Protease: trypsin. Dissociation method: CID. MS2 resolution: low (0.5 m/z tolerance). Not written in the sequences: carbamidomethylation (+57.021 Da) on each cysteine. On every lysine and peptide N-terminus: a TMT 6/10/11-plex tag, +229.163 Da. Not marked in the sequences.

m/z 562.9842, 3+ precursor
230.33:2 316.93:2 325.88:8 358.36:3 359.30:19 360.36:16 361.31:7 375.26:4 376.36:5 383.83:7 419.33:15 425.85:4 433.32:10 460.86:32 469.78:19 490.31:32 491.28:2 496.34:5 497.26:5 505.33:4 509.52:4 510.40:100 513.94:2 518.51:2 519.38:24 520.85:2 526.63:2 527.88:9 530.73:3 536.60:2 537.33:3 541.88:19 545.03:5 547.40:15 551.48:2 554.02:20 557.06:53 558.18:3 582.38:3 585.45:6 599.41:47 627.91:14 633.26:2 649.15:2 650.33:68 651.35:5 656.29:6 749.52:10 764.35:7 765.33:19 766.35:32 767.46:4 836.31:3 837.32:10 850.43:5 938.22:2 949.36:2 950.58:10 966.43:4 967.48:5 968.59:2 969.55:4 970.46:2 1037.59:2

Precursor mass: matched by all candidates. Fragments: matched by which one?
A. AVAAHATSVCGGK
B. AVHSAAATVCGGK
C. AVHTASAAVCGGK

Candidate B, AVHSAAATVCGGK.

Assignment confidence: near certain
Explained peaks: 376.36 -> y_1, 433.32 -> y_2, 490.31 -> y_3, 650.33 -> y_4, 749.52 -> y_5, 850.43 -> y_6, 425.85 -> y_6²⁺, 537.33 -> b_3, 766.35 -> b_6, 383.83 -> b_6²⁺, 837.32 -> b_7, 419.33 -> b_7²⁺, 469.78 -> b_8²⁺, 1037.59 -> b_9, 599.41 -> b_10²⁺, 627.91 -> b_11²⁺, 656.29 -> b_12²⁺, 359.30 -> y_1-NH3, 510.40 -> b_9-H2O²⁺, 460.86 -> b_8-H2O²⁺ or y_7²⁺, 519.38 -> b_9²⁺ or b_3-H2O, 557.06 -> precursor-H2O³⁺, 491.28 -> y_3 13C, 651.35 -> y_4 13C, 767.46 -> b_6 13C